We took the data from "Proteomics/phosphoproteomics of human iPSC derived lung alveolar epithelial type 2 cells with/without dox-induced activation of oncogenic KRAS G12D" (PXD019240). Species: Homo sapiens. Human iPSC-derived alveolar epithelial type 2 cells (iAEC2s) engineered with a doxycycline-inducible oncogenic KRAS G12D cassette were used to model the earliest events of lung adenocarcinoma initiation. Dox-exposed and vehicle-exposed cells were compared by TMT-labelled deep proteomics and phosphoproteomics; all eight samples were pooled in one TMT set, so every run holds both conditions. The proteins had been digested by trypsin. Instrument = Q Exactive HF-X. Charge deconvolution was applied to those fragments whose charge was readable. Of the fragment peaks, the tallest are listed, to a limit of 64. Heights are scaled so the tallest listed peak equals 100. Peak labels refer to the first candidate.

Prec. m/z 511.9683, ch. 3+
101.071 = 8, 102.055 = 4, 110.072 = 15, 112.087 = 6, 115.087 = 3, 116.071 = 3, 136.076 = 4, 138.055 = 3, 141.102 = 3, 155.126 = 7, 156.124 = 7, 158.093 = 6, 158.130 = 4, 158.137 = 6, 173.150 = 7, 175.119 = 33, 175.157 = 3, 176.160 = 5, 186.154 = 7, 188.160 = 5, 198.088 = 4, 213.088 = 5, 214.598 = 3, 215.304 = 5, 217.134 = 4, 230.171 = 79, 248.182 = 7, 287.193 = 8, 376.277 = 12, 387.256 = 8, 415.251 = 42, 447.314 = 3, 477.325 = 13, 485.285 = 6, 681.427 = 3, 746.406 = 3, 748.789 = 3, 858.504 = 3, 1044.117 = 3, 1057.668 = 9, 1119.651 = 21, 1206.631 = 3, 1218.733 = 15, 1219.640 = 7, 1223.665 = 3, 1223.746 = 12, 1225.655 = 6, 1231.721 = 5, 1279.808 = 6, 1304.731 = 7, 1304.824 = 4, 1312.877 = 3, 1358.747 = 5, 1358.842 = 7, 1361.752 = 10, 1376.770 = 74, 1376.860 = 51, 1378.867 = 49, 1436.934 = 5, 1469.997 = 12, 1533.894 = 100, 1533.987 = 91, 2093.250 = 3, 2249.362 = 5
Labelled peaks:
immonium Q	101.07
immonium R-NH3	112.09
y1-NH3+	158.09
y1+	175.12
tag ion	230.17
b1+	287.19
a2+	387.26
b2+	415.25
b5+	746.41
y5-NH3+	858.50
y7+	1119.65
b7+	1231.72
precursor+	1533.89
Ranked matches:
* (+229.16)-GQPFSQK(+229.16)QR - probable
Formula: C62[13C]8H114N18[15N]2O18
Theoretical neutral mass: 1532.8829 Da
Backbone bonds with an ion: 5 of 8
Taxon: Homo sapiens